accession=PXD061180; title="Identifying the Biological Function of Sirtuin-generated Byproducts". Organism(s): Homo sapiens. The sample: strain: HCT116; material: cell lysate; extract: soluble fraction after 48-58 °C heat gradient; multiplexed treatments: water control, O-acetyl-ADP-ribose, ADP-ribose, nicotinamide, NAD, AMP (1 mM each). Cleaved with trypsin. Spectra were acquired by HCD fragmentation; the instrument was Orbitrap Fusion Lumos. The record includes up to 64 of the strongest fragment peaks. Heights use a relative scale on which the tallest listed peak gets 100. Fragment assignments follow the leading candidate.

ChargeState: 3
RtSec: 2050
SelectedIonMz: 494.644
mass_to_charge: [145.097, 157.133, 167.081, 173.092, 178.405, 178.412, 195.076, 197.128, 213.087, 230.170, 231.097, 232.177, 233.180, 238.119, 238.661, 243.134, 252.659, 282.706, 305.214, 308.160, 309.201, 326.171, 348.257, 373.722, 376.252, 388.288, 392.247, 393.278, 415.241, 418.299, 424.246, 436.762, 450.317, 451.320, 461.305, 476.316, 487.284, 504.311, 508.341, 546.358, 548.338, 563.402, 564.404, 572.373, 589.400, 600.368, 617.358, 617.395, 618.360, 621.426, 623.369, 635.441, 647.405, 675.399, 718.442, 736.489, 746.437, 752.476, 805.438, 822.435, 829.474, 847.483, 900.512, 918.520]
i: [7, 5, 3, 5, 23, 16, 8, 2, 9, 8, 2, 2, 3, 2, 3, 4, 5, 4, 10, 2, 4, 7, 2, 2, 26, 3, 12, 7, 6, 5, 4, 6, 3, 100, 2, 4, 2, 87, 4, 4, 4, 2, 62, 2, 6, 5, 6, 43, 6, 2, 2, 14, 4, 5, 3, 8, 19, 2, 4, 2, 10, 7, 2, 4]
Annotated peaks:
451.320: y1
504.311: b2
564.404: y2
617.395: b3
376.252: b1
746.437: b4
635.441: y3
829.474: b5-H2O
305.214: tag ion
213.087: int. ET-H2O
736.489: y4
847.483: b5
145.097: int. TA-CO
589.400: a3
173.092: int. TA
600.368: b3-NH3
918.520: b6
282.706: y2(2+)
476.316: a2
243.134: int. LE
718.442: a4
900.512: b6-H2O
348.257: a1
487.284: b2-NH3
231.097: int. ET
Sequence: [TMTpro]-AQLETALK[TMTpro]
Confidence: confident, 99%
Calculated mass: 1480.9110 Da; Bond coverage: 7 of 7; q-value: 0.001; Order taken from the database: none